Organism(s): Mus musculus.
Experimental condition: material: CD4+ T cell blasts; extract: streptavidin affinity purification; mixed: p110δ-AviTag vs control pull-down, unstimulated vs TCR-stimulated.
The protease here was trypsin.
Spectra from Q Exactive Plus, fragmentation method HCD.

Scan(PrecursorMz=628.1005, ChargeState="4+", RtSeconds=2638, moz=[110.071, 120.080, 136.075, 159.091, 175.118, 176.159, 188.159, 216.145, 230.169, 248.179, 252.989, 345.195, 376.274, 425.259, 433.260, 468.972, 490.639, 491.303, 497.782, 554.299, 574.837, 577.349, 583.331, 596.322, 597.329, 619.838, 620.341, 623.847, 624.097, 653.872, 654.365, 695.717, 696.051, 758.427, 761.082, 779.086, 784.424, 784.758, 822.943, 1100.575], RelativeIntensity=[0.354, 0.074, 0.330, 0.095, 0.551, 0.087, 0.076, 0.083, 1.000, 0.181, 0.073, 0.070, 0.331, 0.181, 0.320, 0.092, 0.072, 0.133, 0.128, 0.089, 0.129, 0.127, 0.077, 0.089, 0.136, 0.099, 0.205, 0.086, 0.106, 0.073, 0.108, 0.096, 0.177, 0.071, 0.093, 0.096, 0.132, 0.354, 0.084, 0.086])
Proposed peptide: (tmt)-YK(tmt)DEAQLYK(tmt)EEHLR - 0.99
Modified residues: a TMT 6/10/11-plex tag on the N-terminus, a TMT 6/10/11-plex tag on K2 and a TMT 6/10/11-plex tag on K9 | Calculated mass: 2508.3945 Da | Precursor error: -8.6 ppm | Share of listed intensity explained: 56% | Backbone bonds with an ion: 7 of 13 | Protein match: Exocyst complex component 3 (Exoc3, Q6KAR6)
Fragment annotation:
y1 +R	175.12
y3 +HL	425.26
y4 +E	554.30
y10 2+	758.43
y11 2+ +E	822.94
b3 2+ +(tmt)-YK(tmt)D	433.26
b4 2+ +E	497.78
b6 2+ +AQ	597.33
b7 2+ +L	653.87
b11 3+	695.72
precursor-NH3 4+	623.85
immonium H	110.07
immonium Y	136.08
whole tag	230.17
precursor-NH3 4+ isotope	624.10
b11 3+ isotope	696.05